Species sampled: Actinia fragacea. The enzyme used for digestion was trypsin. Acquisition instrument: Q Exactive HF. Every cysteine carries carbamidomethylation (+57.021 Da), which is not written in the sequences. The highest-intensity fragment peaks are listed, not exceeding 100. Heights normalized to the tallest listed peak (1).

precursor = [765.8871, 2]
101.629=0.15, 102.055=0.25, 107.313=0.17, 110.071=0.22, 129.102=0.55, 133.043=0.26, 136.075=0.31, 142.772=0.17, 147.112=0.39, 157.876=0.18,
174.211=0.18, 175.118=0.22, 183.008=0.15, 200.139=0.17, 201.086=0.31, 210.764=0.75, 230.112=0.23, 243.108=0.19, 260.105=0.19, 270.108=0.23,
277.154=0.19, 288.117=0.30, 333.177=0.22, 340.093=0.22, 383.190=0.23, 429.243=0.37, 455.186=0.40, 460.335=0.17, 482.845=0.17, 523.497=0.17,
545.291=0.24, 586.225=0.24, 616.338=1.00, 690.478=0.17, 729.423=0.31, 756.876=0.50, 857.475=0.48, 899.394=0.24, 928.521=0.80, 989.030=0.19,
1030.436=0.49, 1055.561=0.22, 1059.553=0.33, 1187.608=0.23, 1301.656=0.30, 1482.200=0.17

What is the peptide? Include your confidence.
QTNQMAQLPVGTSR, 0.99

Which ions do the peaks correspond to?
y1 at 175.118; y6 at 616.338; y7 at 729.423; y8 at 857.475; y8 2+ at 429.243; y9 at 928.521; y10 at 1059.553; y11 at 1187.608; y12 at 1301.656; b2 at 230.112; b4-NH3 at 455.186; b5-NH3 at 586.225; parent-H2O 2+ at 756.876

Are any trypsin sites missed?
There are none.

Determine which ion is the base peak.
The m/z 616.338 peak is y6, meaning the last 6 residues (PVGTSR), charge 1+.

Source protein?
Pericentriolar material 1 protein-like isoform X1 (LOC116292407, A0A6P8HI87, Actinia tenebrosa), residues 672 to 685.